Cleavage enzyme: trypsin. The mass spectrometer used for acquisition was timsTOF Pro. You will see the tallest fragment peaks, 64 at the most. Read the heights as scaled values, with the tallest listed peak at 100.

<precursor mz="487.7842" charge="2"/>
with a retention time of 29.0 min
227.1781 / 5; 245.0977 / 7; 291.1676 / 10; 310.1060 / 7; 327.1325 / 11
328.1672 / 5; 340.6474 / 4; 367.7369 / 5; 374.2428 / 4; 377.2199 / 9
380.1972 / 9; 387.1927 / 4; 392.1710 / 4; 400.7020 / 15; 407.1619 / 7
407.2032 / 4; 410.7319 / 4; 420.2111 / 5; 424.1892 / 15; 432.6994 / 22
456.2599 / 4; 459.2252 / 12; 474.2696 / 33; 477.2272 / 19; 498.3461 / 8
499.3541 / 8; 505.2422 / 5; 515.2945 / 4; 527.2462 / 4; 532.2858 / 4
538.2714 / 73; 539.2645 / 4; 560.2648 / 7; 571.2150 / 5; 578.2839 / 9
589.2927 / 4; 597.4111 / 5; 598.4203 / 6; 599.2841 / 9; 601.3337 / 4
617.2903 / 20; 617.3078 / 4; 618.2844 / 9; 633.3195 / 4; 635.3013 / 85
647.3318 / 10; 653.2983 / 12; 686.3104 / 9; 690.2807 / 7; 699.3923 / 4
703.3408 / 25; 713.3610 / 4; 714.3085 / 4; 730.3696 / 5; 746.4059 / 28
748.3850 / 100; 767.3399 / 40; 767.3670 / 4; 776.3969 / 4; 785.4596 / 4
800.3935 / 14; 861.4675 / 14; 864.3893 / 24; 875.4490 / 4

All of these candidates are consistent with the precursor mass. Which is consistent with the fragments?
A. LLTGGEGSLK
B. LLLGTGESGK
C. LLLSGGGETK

B = LLLGTGESGK.

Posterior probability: 0.99
Fragment ions: 227.1781 is b(2), 291.1676 is y(3), 420.2111 is y(4), 459.2252 is y(5)-H2O, 477.2272 is y(5), 560.2648 is y(6)-H2O, 578.2839 is y(6), 617.2903 is y(7)-H2O, 618.2844 is y(7)-NH3, 635.3013 is y(7), 730.3696 is y(8)-H2O, 748.3850 is y(8), 861.4675 is y(9)